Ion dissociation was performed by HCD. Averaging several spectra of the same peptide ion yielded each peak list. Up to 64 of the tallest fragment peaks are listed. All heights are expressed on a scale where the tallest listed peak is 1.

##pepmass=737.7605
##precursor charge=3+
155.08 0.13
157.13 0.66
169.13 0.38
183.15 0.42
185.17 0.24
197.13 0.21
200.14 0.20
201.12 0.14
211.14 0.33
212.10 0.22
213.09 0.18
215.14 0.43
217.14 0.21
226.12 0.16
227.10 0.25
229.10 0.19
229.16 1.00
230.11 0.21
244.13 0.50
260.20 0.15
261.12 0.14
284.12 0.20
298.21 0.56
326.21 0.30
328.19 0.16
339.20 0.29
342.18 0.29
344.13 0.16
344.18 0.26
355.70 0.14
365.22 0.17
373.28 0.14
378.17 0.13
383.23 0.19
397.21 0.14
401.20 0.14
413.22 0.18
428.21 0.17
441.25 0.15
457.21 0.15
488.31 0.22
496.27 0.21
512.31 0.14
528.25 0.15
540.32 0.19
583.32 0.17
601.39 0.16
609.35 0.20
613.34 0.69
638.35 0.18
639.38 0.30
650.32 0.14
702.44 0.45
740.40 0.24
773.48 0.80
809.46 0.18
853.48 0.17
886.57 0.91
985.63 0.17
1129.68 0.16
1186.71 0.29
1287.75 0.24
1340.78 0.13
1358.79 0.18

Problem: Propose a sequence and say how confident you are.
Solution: {"ALIVDPMLATGGSVIATIDLLK": 0.99}

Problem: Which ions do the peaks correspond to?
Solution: y2 = 260.20, y3 = 373.28, y4 = 488.31, y5 = 601.39, y6 = 702.44, y7 = 773.48, y8 = 886.57, y9 = 985.63, y11 = 1129.68, y12 = 1186.71, y13 = 1287.75, y14 = 1358.79, b3 = 298.21, b5 = 512.31, b7 = 740.40, b8 = 853.48, y14-H2O = 1340.78, a2 = 157.13, ATG-H2O internal = 212.10, GSV-H2O internal = 226.12, ATG internal = 230.11, GSV internal = 244.13, IVD internal = 328.19, PML internal = 342.18, DPM internal = 344.13, ATID internal = 401.20, PMLA internal = 413.22, DPML internal = 457.21